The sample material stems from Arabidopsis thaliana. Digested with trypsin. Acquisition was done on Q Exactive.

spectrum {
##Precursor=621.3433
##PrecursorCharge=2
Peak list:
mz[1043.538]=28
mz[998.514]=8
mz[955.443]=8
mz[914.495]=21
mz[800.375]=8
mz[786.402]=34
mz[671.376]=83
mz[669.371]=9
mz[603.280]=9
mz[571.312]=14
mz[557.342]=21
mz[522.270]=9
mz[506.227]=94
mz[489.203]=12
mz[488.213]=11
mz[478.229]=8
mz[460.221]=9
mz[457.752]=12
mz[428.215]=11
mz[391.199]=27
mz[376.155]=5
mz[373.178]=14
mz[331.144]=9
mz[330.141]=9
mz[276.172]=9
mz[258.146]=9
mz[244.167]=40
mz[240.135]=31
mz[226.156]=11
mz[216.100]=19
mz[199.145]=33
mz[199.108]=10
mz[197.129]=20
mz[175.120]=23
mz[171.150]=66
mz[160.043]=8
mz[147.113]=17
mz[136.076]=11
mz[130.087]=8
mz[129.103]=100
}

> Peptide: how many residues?
Residues: 11.

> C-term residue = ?
K, that is, lysine.

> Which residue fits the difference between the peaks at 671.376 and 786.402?
The peaks are 115.026 apart, matching aspartate (D) with residue mass 115.027.

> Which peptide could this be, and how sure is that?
{"VVEKDPTTQPK": 0.99}

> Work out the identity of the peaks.
129.103 y1-H2O; 130.087 y1-NH3; 147.113 y1; 171.150 a2; 199.108 internal PT; 199.145 b2; 226.156 y2-H2O; 240.135 internal EK-H2O; 244.167 y2; 258.146 internal EK; 428.215 internal PTTQ; 457.752 y8++; 522.270 y9++; 571.312 b5; 671.376 y6; 786.402 y7; 914.495 y8; 998.514 b9; 1043.538 y9

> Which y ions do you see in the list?
y1, y2, y6, y7, y8 and y9.

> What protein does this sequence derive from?
Protein CDI (CDI, Q9XIP8), residues 207 to 217; the same sequence is also encoded elsewhere (other genes: 1).

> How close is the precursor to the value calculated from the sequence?
Theory gives m/z 621.3404; the error is then +4.6 ppm.

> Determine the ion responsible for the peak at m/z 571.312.
The peak at m/z 571.312 comes from b5, that is, the first 5 residues (VVEKD), charge 1+.